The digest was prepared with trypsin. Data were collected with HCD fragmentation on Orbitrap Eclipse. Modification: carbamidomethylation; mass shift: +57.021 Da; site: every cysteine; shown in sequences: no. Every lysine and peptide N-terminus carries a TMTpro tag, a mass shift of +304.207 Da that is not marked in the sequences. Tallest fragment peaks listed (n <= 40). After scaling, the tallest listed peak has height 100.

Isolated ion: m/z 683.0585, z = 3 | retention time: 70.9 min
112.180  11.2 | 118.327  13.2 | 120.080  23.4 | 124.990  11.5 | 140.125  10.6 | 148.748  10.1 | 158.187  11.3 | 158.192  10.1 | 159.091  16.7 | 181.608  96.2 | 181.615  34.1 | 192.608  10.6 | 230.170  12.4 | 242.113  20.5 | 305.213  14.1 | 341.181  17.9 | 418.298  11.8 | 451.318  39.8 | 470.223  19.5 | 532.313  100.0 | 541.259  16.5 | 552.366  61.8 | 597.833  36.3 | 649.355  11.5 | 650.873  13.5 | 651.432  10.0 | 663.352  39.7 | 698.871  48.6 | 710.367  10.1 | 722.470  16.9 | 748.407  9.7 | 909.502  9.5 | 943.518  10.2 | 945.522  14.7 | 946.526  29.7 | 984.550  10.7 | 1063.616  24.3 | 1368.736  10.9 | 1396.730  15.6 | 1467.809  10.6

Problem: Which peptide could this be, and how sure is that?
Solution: RLNIFDMMAVTK - 0.98

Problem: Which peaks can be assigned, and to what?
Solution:
- 532.313: b6++
- 552.366: y2+
- 698.871: b9++
- 451.318: y1+
- 663.352: b8++
- 597.833: b7++
- 1063.616: b6+
- 120.080: F immonium
- 722.470: y4+
- 1396.730: b9+
- 305.213: intact tag
- 1368.736: a9+
- 984.550: y6+
- 651.432: y3+
- 748.407: b10++

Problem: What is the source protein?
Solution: Small ribosomal subunit protein mS31 (MRPS31, Q92665), residues 255 to 266.

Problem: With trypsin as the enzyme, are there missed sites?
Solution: Total missed: 1 (after R1).

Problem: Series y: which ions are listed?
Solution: y1, y2, y3, y4 and y6.